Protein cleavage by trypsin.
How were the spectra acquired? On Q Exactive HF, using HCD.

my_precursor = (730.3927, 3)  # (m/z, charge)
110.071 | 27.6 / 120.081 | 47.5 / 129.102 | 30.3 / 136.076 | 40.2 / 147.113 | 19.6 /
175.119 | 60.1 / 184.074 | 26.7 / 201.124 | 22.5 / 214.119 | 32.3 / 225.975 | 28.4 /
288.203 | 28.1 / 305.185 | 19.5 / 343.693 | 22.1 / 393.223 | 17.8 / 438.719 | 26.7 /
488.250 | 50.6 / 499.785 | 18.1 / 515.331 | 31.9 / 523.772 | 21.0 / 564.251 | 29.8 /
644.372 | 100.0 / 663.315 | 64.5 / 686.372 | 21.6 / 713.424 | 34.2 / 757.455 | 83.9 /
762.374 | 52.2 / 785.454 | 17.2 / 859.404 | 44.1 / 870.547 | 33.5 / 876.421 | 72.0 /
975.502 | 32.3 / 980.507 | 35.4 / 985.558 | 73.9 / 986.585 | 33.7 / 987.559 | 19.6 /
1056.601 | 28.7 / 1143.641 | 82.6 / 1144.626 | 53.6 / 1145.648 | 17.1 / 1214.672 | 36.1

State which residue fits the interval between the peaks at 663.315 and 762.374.
They sit 99.059 apart, and that matches valine (V) (residue mass 99.068).

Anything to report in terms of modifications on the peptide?
Yes, the peptide carries oxidation on M4.

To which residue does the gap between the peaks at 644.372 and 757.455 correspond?
A residue mass of 113.084, that of leucine or isoleucine (L/I), matches the observed gap of 113.083.

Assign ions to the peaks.
175.119 (y1), 288.203 (y2), 515.331 (y4), 644.372 (y5), 757.455 (y6), 870.547 (y7), 985.558 (y8), 1056.601 (y9), 1143.641 (y10), 1214.672 (y11), 564.251 (b5), 663.315 (b6), 762.374 (b7), 876.421 (b8), 975.502 (b9), 859.404 (b8-NH3), 214.119 (internal VN), 136.076 (imm(Y))

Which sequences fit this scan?
YGPM[Oxidation]VVVNVASADLIEQVLR (prob. 99%)

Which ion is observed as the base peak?
The signal at m/z 644.372 is annotated y5: the last 5 residues (EQVLR), charge 1+.